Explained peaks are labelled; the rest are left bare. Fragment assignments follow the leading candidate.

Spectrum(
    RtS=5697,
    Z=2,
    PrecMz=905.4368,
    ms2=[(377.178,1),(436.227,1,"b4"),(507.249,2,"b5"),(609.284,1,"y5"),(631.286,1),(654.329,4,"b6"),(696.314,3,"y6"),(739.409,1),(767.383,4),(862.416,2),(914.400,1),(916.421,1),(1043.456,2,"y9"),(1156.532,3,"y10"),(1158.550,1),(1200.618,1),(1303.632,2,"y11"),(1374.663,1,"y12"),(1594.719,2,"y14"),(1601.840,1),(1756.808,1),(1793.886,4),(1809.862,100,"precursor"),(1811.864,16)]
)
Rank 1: SKGYAFIEFASFEDAK
Confidence: fairly high
Modifications: none
Monoisotopic mass: 1808.8621 Da
Matched intensity: 76%
Cleavages seen: 7 of 15
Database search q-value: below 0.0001
From protein: Nucleolin (NCL, P19338)
Residues the ladder does not order: S1-K2, G3-Y4, E8-A10, F12-K16

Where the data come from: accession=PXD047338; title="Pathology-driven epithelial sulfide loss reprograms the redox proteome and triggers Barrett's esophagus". The sample derives from Homo sapiens. Experimental condition: material: esophageal biopsy. The proteins had been digested by trypsin. MS/MS acquired on timsTOF Pro 2.